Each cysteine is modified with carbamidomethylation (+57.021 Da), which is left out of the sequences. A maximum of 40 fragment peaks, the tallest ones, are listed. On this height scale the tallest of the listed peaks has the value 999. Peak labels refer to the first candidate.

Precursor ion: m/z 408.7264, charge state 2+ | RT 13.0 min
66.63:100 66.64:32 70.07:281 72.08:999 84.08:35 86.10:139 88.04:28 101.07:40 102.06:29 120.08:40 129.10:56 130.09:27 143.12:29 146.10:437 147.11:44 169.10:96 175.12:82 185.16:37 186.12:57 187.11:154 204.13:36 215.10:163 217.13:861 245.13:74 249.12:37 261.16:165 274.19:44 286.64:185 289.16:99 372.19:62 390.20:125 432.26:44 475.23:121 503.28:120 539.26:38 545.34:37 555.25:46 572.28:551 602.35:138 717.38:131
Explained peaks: 72.08 = V immonium, 261.16 = y3, 215.10 = b2, 187.11 = a2, 86.10 = L/I immonium, 602.35 = y6, 717.38 = y7, 390.20 = y4, 503.28 = y5, 372.19 = y4-H2O, 186.12 = y2-H2O, 129.10 = y1-H2O, 147.11 = y1, 204.13 = y2, 84.08 = K-NH3 immonium, 102.06 = E immonium, 88.04 = D immonium, 130.09 = y1-NH3
Sequence: VDVIEGGK
Confidence: 99%
Modified residues: none
Chemical formula: C35H61N9O13
Calculated mass: 815.4389 Da
Precursor mass error: -0.8 ppm
Cleavages seen: 7 of 7
Species: Myxococcus xanthus

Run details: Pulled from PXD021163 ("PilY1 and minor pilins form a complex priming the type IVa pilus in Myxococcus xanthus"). Organism(s): Myxococcus xanthus DK 1622. Proteins were digested with trypsin. Spectra were acquired on Q Exactive.